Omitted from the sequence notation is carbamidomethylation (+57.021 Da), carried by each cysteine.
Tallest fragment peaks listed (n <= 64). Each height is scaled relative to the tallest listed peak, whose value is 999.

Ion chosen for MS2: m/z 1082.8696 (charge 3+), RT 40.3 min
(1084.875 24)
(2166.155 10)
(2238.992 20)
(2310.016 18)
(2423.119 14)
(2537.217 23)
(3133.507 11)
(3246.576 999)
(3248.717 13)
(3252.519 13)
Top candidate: LPQVSWIIAPAADSEHPNPSSPAQGADYTAR
ID confidence: weak
Next best: n/a
Peak assignments: 3246.576: parent, 2238.992: y22, 2310.016: y23, 2423.119: y24, 3133.507: y30

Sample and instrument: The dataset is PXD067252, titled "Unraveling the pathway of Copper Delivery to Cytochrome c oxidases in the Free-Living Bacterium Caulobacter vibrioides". The specimen is from Caulobacter vibrioides NA1000. Sample conditions: strain: NA1000; material: whole cells. The peptides result from digestion with trypsin. Spectrometer: timsTOF Pro.